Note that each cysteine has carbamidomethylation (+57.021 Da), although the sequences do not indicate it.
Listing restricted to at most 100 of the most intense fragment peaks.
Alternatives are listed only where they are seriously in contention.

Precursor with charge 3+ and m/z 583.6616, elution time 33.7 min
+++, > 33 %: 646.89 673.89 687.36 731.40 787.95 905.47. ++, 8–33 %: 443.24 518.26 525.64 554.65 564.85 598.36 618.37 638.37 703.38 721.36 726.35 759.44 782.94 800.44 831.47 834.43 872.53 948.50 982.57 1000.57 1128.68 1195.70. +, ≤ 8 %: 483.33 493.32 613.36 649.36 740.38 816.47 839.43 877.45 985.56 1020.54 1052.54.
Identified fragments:
mz,ion
518.26,y5
759.44,y7 +LK
872.53,y8 +I
1000.57,y9 +Q
1128.68,y10 +K
564.85,y10(2+)
638.37,y11(2+) +F
673.89,y12(2+) +A
731.40,y13(2+) +D
787.95,y14(2+) +L
525.64,y14(3+)
831.47,y15(2+) +S
554.65,y15(3+)
877.45,b8
982.57,y9-H2O
483.33,KQIL internal
Top candidate: SSLDAFKQILKNEGAK [90%]
Modifications: none | Calculated monoisotopic mass: 1747.9468 Da | Mass error: +9.2 ppm | Backbone bonds with an ion: 10 of 15 | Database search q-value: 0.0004 | Protein's organism: Arabidopsis thaliana | Order not shown by the fragments: L10-K11, N12-K16

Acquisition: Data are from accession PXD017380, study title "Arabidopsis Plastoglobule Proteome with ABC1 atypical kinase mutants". The sample under study is from Arabidopsis thaliana. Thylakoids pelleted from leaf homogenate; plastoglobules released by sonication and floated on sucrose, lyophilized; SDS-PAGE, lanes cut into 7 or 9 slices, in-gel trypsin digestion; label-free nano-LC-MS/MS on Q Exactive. Proteins were digested with trypsin. Instrument | Q Exactive.